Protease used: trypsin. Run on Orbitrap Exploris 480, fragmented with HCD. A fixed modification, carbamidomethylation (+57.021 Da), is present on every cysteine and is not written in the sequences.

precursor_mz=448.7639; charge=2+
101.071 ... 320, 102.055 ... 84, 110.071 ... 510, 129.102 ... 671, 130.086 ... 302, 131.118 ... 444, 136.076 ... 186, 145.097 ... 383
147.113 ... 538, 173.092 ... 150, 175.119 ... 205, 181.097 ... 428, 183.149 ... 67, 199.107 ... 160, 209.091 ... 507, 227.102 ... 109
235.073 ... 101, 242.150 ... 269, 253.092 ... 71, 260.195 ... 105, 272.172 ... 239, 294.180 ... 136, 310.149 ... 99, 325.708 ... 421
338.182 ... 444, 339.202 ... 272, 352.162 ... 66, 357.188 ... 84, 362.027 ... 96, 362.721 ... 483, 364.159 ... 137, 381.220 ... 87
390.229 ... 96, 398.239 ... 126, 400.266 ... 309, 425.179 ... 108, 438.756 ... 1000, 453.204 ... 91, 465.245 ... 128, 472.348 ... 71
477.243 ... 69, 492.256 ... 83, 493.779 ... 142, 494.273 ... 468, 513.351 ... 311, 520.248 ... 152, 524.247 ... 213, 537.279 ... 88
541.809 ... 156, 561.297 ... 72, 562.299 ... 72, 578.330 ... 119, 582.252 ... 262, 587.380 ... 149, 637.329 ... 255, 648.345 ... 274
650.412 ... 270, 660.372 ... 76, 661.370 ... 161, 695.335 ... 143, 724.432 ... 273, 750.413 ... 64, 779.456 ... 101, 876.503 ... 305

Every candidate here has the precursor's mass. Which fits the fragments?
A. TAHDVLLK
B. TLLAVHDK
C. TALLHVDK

Option: A; peptide: TAHDVLLK.

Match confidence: secure
Marked peaks: [(147.113, "y1"), (260.195, "y2"), (472.348, "y4"), (587.380, "y5"), (724.432, "y6"), (362.721, "y6^2"), (398.239, "y7^2"), (173.092, "b2"), (310.149, "b3"), (425.179, "b4"), (524.247, "b5"), (637.329, "b6"), (750.413, "b7"), (129.102, "y1-H2O"), (130.086, "y1-NH3"), (145.097, "a2"), (352.162, "int HDV"), (465.245, "int HDVL"), (110.071, "imm(H)")]
Looks chimeric with: EPLQPEHIKPR, 3+, precursor 448.59. Ions: y1 175.119, b2 227.102, y2 272.172, y3 400.266, y4 513.351, y5 650.412, y6 779.456, y7 876.503